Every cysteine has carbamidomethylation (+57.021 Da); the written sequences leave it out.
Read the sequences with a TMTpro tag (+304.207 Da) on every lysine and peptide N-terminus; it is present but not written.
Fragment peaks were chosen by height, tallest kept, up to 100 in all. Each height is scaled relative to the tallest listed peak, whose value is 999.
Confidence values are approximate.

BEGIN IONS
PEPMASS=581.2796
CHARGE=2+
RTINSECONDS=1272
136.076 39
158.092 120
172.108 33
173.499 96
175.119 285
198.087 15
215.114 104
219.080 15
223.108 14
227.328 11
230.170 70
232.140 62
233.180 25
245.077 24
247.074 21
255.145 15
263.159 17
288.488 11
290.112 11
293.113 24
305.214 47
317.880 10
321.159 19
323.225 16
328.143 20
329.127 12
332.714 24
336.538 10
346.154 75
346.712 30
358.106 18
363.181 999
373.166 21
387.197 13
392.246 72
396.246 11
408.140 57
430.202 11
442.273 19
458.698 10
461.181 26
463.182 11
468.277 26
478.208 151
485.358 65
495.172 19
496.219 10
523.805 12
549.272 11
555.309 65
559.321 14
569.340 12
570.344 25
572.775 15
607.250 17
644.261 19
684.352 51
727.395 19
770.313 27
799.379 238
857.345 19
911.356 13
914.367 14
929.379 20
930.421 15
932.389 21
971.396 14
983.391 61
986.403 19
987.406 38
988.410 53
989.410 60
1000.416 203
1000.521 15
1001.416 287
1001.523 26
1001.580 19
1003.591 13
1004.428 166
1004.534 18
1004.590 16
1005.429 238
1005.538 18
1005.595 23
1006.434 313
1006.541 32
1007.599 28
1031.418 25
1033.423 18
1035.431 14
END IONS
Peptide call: SYEDMGR [fair]
Measured neutral mass: 1160.545 Da
What each peak is: y1 175.119 | y2 232.140 | y3 363.181 | y4 478.208 | y5 607.250 | y6 770.313 | b1 392.246 | b2 555.309 | b3 684.352 | b4 799.379 | b5 930.421 | y1-NH3 158.092 | y2-NH3 215.114 | y3-NH3 346.154 | y4-NH3 461.181 | internal-DM-CO 219.080 | internal-ED 245.077 | internal-DM 247.074 | internal-YE 293.113 | internal-YED 408.140 | imm. Y 136.076 | intact tag 305.214

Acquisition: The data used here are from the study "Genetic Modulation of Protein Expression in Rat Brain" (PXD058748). The sample analysed here came from Rattus norvegicus. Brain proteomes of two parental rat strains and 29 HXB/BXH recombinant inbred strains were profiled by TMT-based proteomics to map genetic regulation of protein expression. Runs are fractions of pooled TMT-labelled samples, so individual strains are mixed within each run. Recorded for this sample: material: whole brain. Digestion of the proteins employed trypsin. Fragmentation: HCD; instrument: Orbitrap Fusion.